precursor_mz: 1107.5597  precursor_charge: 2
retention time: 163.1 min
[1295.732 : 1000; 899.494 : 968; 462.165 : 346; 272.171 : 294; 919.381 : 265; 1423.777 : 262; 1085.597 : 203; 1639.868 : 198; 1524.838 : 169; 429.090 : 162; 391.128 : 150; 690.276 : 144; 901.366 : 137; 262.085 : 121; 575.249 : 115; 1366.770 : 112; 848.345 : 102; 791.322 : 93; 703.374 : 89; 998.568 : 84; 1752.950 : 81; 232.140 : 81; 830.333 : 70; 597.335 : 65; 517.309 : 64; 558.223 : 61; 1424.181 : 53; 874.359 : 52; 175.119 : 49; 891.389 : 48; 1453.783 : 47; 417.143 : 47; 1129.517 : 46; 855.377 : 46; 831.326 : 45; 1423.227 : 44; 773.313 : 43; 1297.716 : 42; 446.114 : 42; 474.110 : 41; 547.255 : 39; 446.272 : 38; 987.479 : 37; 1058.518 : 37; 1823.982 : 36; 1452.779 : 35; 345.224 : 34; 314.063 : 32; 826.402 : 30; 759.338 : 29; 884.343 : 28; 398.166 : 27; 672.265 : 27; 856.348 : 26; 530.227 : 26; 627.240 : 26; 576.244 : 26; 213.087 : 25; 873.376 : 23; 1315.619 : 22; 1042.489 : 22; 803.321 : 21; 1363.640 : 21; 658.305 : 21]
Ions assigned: y1 = 175.119, y2 = 232.140, y3 = 345.224, y4 = 446.272, y5 = 517.309, y7 = 703.374, y9 = 899.494, y10 = 998.568, y11 = 1085.597, y13 = 1295.732, y14 = 1366.770, y16 = 1524.838, y17 = 1639.868, y18 = 1752.950, y19 = 1823.982, b2 = 262.085, b3 = 391.128, b4 = 462.165, b5 = 575.249, b6 = 690.276, b7 = 791.322, b8 = 848.345, b9 = 919.381, b11 = 1129.517, b13 = 1315.619, b4-CH4SO = 398.166, b6-H2O = 672.265, b7-H2O = 773.313, b8-H2O = 830.333, b9-H2O = 901.366, a5 = 547.255, a9 = 891.389
Candidate: [+57.0215]-GM[+15.9949]EALDTGAPISVPVGEATLGR
Estimated confidence: 0.80
Other contenders: something unlisted [0.20]

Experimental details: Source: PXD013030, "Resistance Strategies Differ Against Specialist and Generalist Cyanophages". The study examines how naturally resistant marine Synechococcus cyanobacteria resist infection by specialist and generalist cyanophages, and whether resistance acts outside the cell (blocking entry) or inside it (arrest during infection). Proteomics was run on cyanobacterial cultures infected with cyanophages, plus an uninfected culture. Conditions of this sample: organism: Synechococcus; treatment: cyanophage infection. Proteins were cut into peptides with trypsin. Instrument = Q Exactive; fragmentation = HCD.